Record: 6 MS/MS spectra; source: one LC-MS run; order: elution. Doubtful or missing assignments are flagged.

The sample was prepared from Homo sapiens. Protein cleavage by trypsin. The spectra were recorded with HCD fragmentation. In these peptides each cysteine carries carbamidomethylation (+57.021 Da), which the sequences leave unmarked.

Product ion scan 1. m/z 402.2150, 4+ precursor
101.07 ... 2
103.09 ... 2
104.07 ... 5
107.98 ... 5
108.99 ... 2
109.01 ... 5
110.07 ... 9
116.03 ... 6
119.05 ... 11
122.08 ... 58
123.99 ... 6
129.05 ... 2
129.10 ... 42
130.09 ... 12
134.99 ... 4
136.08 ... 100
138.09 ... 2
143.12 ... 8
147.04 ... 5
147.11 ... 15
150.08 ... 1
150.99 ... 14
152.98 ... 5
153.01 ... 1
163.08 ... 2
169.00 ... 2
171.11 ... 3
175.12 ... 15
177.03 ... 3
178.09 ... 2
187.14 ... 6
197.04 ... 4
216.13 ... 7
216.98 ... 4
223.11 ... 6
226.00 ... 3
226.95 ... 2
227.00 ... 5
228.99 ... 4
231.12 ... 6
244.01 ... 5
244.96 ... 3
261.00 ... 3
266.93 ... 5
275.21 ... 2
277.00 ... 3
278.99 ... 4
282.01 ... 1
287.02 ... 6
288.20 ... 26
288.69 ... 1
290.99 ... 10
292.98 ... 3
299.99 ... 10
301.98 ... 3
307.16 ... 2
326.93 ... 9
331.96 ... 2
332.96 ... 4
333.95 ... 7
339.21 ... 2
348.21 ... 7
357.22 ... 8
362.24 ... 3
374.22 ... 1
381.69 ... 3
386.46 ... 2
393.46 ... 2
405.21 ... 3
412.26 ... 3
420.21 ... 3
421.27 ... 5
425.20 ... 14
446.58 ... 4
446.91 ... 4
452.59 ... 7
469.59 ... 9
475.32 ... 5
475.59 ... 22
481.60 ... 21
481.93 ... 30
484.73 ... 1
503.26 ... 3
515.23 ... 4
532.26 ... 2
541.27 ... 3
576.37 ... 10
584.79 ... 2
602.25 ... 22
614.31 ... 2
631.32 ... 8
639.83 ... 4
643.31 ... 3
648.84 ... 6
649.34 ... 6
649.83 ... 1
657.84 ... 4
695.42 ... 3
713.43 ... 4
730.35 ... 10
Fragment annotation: 147.11 y1 +K, 275.21 y2 +K, 362.24 y3 +S, 475.32 y4 +L, 576.37 y5 +T, 288.69 y5++, 713.43 y6 +H, 357.22 y6++, 421.27 y7++ +K, 452.59 y12+++, 481.60 y13+++ +S, 129.10 y1-H2O, 130.09 y1-NH3, 695.42 y6-H2O, 348.21 y6-H2O++, 412.26 y7-H2O++, 223.11 a2, 110.07 Imm-H, 136.08 Imm-Y, 481.93 y13+++ 13C
First choice: YSGREGDKHTLSKK
Conf.: high
Mods: none
Precursor error: +2.4 ppm
Bonds covered: 9 of 13

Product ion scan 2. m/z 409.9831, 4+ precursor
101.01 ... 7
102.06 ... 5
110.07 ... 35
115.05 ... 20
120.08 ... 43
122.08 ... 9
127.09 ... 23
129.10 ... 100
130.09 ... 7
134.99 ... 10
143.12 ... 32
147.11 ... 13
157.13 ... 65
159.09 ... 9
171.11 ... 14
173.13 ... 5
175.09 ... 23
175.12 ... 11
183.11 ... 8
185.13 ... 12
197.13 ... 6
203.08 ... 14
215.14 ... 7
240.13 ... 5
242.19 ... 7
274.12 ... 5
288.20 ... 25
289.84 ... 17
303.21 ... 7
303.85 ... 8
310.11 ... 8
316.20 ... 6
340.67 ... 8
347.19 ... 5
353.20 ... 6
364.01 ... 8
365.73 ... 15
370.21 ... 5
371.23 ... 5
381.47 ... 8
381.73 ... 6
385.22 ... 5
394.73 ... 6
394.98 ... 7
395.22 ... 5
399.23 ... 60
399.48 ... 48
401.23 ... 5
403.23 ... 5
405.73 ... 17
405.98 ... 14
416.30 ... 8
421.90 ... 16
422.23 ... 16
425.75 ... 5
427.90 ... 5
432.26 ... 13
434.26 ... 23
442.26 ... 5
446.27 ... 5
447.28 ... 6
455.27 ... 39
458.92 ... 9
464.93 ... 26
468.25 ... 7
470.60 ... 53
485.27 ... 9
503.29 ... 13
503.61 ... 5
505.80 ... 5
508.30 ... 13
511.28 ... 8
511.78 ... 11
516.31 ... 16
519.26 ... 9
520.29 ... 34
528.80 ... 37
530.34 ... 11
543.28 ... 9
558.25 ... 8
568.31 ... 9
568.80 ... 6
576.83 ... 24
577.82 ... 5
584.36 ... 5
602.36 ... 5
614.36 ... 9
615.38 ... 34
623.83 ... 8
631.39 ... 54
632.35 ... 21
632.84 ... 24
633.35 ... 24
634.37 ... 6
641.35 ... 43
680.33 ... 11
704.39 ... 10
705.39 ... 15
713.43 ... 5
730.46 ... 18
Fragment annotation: 147.11 y1 +K, 303.21 y2 +R, 416.30 y3 +L, 530.34 y4 +N, 631.39 y5 +T, 316.20 y5++, 730.46 y6 +V, 365.73 y6++, 434.26 y7++ +H, 289.84 y7+++, 520.29 y9++ +GD, 347.19 y9+++, 576.83 y10++ +L, 641.35 y11++ +E, 427.90 y11+++, 705.39 y12++ +K, 470.60 y12+++, 353.20 y12++++, 508.30 y13+++ +I, 381.47 y13++++, 115.05 b1 +[+43.0058]-A, 485.27 b4 +IKE, 129.10 y1-H2O, 130.09 y1-NH3, 614.36 y5-NH3, 713.43 y6-NH3, 425.75 y7-NH3++, 511.28 y9-H2O++, 511.78 y9-NH3++, 568.31 y10-NH3++, 468.25 b4-NH3, 405.73 parent-NH3++++, 310.11 internal-GDH, 371.23 internal-IKE, 102.06 Imm-E, 110.07 Imm-H, 381.73 y13++++ 13C, 405.98 parent-NH3++++ 13C
First choice: [+43.0058]-AIKELGDHVTNLRK
Conf.: high
Mods: carbamylation on the N-terminus
Precursor error: -1.4 ppm
Bonds covered: 12 of 13

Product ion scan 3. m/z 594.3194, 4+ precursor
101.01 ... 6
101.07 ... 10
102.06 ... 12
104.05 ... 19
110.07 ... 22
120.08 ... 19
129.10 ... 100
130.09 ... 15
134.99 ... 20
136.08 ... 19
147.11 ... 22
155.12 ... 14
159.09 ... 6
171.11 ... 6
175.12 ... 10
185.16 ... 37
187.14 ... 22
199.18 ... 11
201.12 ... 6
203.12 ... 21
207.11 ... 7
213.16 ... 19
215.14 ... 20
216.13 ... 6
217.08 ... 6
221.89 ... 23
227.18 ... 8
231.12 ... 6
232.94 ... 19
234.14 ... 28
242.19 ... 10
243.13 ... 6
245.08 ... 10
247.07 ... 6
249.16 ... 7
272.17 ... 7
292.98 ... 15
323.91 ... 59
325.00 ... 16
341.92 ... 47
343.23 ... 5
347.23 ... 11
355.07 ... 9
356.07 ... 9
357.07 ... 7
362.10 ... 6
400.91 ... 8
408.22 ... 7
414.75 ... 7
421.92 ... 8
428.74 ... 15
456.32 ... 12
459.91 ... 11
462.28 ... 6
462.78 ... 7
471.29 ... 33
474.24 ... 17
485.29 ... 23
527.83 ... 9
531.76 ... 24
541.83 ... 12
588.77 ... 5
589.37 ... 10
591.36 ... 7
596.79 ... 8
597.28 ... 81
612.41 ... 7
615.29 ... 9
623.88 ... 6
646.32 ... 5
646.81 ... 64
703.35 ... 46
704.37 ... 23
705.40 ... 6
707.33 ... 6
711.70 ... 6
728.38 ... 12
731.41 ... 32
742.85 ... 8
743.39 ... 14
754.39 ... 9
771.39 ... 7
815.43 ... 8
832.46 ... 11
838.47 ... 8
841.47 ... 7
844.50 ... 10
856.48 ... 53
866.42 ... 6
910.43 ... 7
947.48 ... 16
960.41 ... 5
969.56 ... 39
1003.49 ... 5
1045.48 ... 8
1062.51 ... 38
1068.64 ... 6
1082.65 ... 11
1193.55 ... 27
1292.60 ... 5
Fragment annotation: 147.11 y1 +K, 234.14 y2 +S, 347.23 y3 +L, 589.37 y5 +NK, 947.48 y8 +DQN[+0.9840], 474.24 y8++, 1062.51 y9 +D, 531.76 y9++, 1193.55 y10 +M, 597.28 y10++, 646.81 y11++ +V, 703.35 y12++ +L, 711.70 y18+++, 754.39 y19+++ +K, 242.19 b2 +IK, 612.41 b5 +KLE, 856.48 b7 +DE, 428.74 b7++, 969.56 b8 +I, 485.29 b8++, 1082.65 b9 +L, 541.83 b9++, 591.36 b10++ +V, 743.39 b19+++, 129.10 y1-H2O, 130.09 y1-NH3, 216.13 y2-H2O, 815.43 y7-NH3, 408.22 y7-NH3++, 1045.48 y9-NH3, 588.77 y10-NH3++, 838.47 b7-H2O, 185.16 internal-LV-CO, 199.18 internal-IL-CO, 201.12 internal-LS, 203.12 internal-VM-CO, 213.16 internal-LV, 215.14 internal-LE-CO, 217.08 internal-ED-CO, 227.18 internal-IL, 231.12 internal-VM, 243.13 internal-LE, 245.08 internal-ED, 247.07 internal-MD, 362.10 internal-MDD, 101.07 Imm-Q, 102.06 Imm-E, 104.05 Imm-M
First choice: IKKLEDEILVMDDQN[+0.9840]NKLSK
Conf.: medium
Other candidates: IKKLEDEILVMDDQ[+0.9840]NNKLSK - very low; IKKLEDEILVMDDQNN[+0.9840]KLSK - very low

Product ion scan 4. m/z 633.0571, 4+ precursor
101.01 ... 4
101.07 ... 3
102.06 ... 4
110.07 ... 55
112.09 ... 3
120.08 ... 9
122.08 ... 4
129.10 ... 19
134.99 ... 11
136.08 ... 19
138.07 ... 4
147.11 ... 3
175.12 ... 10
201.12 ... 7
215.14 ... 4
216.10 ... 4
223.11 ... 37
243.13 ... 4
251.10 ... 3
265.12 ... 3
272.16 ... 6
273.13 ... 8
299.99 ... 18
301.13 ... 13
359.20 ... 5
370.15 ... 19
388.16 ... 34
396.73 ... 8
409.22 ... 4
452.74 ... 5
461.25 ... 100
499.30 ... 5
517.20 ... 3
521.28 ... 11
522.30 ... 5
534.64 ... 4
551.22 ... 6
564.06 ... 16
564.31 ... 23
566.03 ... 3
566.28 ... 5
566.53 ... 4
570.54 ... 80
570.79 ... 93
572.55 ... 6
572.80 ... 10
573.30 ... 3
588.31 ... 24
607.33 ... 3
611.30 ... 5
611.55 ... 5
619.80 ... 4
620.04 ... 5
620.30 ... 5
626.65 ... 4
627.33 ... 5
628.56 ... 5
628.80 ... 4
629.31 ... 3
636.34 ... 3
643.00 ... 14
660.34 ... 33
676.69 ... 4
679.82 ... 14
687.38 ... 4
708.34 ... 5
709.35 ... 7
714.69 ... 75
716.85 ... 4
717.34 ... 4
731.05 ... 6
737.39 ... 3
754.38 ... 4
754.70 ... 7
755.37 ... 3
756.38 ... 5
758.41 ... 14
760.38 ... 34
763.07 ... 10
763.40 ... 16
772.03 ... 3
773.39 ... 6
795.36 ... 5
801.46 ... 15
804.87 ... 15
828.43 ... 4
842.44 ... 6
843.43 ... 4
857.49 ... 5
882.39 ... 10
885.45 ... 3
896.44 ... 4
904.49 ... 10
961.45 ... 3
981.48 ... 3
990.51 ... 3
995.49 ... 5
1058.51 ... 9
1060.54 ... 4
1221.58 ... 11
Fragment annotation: 175.12 y1 +R, 409.22 y3 +FS, 522.30 y4 +L, 636.34 y5 +N, 396.73 y6++ +R, 461.25 y7++ +E, 588.31 y14+++, 626.65 y15+++ +D, 660.34 y16+++ +T, 714.69 y17+++ +Y, 760.38 y18+++ +H, 570.54 y18++++, 611.30 y19++++ +Y, 251.10 b2 +SY, 388.16 b3 +H, 551.22 b4 +Y, 804.87 b13++, 452.74 y7-NH3++, 716.85 y11-NH3++, 773.39 y12-NH3++, 981.48 y16-NH3++, 370.15 b3-H2O, 223.11 a2, 628.56 parent-H2O++++, 628.80 parent-NH3++++, 201.12 internal-SL, 265.12 internal-YT, 273.13 internal-YH-CO, 301.13 internal-YH, 517.20 internal-HYTD, 101.07 Imm-Q, 102.06 Imm-E, 110.07 Imm-H, 112.09 Imm-R-NH3, 120.08 Imm-F, 136.08 Imm-Y, 570.79 y18++++ 13C, 611.55 y19++++ 13C
First choice: SYHYTDSLLQREN[+0.9840]ERNLFSR
Conf.: high
Mods: deamidation on N13
Precursor error: -2.0 ppm
Bonds covered: 12 of 19

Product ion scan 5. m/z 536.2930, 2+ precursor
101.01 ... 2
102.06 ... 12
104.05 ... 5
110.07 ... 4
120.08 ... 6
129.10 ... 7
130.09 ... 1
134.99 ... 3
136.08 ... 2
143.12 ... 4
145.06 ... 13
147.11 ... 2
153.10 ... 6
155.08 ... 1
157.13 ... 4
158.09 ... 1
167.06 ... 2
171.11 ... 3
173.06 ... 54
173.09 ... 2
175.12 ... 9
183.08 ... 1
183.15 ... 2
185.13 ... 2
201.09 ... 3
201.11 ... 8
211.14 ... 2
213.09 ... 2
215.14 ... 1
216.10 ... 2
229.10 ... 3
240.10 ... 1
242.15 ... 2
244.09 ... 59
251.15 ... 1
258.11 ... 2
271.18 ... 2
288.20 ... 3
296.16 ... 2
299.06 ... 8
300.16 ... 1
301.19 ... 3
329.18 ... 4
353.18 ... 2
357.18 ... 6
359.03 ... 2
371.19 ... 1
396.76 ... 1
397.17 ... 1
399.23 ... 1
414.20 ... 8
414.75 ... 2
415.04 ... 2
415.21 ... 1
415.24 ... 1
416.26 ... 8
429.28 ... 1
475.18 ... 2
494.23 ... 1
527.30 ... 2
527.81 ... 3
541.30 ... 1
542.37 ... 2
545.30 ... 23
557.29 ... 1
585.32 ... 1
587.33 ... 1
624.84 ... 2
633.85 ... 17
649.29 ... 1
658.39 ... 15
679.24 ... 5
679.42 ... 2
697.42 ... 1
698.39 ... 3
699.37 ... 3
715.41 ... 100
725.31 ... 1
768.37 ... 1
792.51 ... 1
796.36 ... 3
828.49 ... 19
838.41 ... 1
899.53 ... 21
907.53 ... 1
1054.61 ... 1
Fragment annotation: 175.12 y1 +R, 288.20 y2 +L, 416.26 y3 +Q, 545.30 y4 +E, 658.39 y5 +L, 715.41 y6 +G, 828.49 y7 +L, 414.75 y7++, 899.53 y8 +A, 173.06 b1 +[+43.0058]-E, 244.09 b2 +A, 357.18 b3 +L, 414.20 b4 +G, 158.09 y1-NH3, 271.18 y2-NH3, 399.23 y3-NH3, 527.30 y4-H2O, 698.39 y6-NH3, 145.06 a1, 216.10 a2, 329.18 a3, 143.12 internal-LG-CO, 157.13 internal-AL-CO, 171.11 internal-LG, 185.13 internal-AL, 240.10 internal-EQ-H2O, 242.15 internal-QL, 258.11 internal-EQ, 300.16 internal-GLE, 353.18 internal-LEQ-H2O, 371.19 internal-LEQ, 102.06 Imm-E
First choice: [+43.0058]-EALGLEQLR
Conf.: high
Mods: carbamylation on the N-terminus
Precursor error: -0.5 ppm
Bonds covered: 8 of 8

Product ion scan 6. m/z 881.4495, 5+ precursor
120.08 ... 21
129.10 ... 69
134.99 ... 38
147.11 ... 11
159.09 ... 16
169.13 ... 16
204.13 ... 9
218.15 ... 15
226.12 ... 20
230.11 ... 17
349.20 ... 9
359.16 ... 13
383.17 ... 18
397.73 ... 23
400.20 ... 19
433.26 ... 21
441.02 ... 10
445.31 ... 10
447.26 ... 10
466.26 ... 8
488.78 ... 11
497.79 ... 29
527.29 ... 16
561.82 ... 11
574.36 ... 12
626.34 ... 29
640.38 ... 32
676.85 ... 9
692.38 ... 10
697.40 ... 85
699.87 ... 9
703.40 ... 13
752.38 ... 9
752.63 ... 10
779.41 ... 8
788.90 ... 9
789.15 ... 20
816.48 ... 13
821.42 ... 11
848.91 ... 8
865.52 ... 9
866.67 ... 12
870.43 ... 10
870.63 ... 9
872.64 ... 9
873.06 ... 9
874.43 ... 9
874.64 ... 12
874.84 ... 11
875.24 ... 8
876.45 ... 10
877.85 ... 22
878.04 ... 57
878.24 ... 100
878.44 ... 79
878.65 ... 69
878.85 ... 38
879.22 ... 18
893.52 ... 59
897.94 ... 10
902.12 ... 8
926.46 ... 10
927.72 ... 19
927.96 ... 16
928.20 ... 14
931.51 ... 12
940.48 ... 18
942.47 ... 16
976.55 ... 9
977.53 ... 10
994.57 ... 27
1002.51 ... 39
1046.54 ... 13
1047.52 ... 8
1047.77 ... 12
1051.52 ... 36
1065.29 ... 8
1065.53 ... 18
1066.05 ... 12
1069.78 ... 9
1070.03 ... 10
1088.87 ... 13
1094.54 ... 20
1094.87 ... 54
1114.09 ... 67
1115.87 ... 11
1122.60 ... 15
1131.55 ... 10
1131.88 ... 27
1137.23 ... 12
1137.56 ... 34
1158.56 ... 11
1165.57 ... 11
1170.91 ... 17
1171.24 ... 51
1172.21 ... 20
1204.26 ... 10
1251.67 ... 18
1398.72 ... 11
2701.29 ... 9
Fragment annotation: 147.11 y1 +K, 218.15 y2 +A, 445.31 y4 +VK, 574.36 y5 +E, 703.40 y6 +E, 816.48 y7 +L, 931.51 y8 +D, 466.26 y8++, 902.12 y23+++, 940.48 y24+++ +D, 1002.51 y25+++ +W, 1051.52 y26+++ +F, 1094.54 y27+++ +E, 1137.23 y28+++ +Q, 1170.91 y29+++ +T, 527.29 b4, 640.38 b5 +L, 697.40 b6 +G, 349.20 b6++, 397.73 b7++ +P, 893.52 b8 +V, 447.26 b8++, 994.57 b9 +T, 497.79 b9++, 561.82 b10++ +Q, 1251.67 b11 +E, 626.34 b11++, 1398.72 b12 +F, 699.87 b12++, 129.10 y1-H2O, 976.55 b9-H2O, 977.53 b9-NH3, 488.78 b9-H2O++, 877.85 parent-H2O^5, 878.04 parent-NH3^5, 359.16 internal-TQE, 120.08 Imm-F, 159.09 Imm-W, 878.24 parent-NH3^5 13C, 878.44 parent-NH3^5 13C2, 1094.87 y27+++ 13C, 1137.56 y28+++ 13C, 1171.24 y29+++ 13C
First choice: LREQLGPVTQEFWDNLEKETEGLRQEMSKDLEEVKAK
Conf.: high
Mods: none
Precursor error: -0.1 ppm
Bonds covered: 18 of 36